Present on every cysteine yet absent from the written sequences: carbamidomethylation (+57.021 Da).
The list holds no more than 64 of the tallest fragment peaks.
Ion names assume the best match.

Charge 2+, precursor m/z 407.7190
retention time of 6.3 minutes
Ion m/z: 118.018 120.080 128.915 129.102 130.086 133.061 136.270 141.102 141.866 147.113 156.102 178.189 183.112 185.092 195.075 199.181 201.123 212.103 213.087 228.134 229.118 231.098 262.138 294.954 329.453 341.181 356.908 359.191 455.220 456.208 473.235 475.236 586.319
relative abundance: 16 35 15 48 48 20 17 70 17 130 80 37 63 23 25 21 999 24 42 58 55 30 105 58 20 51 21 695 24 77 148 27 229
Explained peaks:
ion	m/z
y1	147.113
y2	262.138
y3	359.191
y4	473.235
y5	586.319
b2	229.118
y1-H2O	129.102
y1-NH3	130.086
y3-H2O	341.181
y4-H2O	455.220
y4-NH3	456.208
a2	201.123
internal-PD-CO	185.092
internal-NP	212.103
internal-PD	213.087
internal-IN	228.134
Peptide matches:
- DIINPDK [99%]
Modifications: none
Monoisotopic mass: 813.4232 Da
Share of listed intensity explained: 83%
Bonds covered: 5 of 6
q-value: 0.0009
Observed mass: 813.423 Da
Order not fixed by the main ion series: D1-I2

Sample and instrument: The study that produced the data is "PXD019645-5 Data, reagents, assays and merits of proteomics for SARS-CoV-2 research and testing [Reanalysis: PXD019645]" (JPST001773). enzyme=trypsin. Acquisition instrument: Orbitrap Fusion Lumos.